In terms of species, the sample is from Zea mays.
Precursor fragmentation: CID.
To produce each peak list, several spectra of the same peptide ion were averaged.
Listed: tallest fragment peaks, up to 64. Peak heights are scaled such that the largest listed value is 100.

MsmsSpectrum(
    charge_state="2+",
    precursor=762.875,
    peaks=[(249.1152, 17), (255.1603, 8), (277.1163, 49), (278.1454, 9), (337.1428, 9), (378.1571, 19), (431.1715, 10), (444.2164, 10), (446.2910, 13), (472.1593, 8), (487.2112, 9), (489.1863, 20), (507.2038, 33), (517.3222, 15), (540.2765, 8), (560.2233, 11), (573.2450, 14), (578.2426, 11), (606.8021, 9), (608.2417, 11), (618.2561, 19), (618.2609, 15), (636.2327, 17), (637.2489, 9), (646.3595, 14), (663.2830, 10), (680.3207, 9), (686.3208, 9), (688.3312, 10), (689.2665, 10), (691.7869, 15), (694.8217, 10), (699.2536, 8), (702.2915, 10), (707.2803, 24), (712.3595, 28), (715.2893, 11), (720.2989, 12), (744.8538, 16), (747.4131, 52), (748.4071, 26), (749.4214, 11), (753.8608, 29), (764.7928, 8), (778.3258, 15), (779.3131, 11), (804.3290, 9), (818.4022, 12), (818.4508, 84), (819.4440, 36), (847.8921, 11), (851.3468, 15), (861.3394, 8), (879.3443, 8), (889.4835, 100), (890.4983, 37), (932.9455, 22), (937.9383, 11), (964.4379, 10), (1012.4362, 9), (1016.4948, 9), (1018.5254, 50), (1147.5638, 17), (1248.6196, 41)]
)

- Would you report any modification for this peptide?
  None to report.

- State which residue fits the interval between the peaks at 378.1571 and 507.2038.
  The gap comes to 129.0467. The residue that fits is glutamate (E), residue mass 129.0426.

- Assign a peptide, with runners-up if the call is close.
  FETEEAATEALVSK
ID confidence: high

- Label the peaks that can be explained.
  889.4835,y(9)
818.4508,y(8)
747.4131,y(7)
1018.5254,y(10)
277.1163,b(2)
1248.6196,y(12)
890.4983,y(9) isotope
819.4440,y(8) isotope
507.2038,b(4)
753.8608,prec-H2O²⁺
748.4071,y(7) isotope
707.2803,b(6)
489.1863,b(4)-H2O
378.1571,b(3)
249.1152,a(2)
1147.5638,y(11)
636.2327,b(5)
778.3258,b(7)
517.3222,y(5)
646.3595,y(6)
446.2910,y(4)
608.2417,a(5)
749.4214,y(7) 2nd isotope
431.1715,int TEEA
689.2665,b(6)-H2O
680.3207,y(13)-H2O²⁺
861.3394,b(8)-H2O
879.3443,b(8)

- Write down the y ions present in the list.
  y4, y5, y6, y7, y8, y9, y10, y11 and y12.

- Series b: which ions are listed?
  b2, b3, b4, b5, b6, b7 and b8.